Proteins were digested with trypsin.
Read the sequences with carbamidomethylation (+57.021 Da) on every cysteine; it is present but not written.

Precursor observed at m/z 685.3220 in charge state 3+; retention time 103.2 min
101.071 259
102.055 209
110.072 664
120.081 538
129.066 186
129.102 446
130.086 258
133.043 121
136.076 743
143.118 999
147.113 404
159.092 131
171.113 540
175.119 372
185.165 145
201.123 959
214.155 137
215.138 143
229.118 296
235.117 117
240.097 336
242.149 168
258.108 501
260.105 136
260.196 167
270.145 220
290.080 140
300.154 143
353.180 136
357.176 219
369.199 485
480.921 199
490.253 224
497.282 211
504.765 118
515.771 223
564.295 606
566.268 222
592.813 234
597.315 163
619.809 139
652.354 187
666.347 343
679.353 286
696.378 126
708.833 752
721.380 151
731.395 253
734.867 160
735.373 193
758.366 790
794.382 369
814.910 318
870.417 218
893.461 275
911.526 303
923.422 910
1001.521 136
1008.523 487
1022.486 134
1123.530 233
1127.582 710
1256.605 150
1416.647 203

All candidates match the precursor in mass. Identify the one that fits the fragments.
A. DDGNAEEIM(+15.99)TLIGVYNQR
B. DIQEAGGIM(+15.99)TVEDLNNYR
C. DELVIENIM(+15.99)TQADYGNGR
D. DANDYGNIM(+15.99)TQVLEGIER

(B)
Matched b and y ions by option: 2 for A, 9 for B, 2 for C and 1 for D.

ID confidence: 0.99
Peaks accounted for: 175.119: y1, 566.268: y4, 679.353: y5, 794.382: y6, 923.422: y7, 1022.486: y8, 1123.530: y9, 229.118: b2, 357.176: b3, 201.123: a2, 240.097: internal-EAG-H2O, 258.108: internal-EAG, 101.071: imm. Q, 102.055: imm. E, 136.076: imm. Y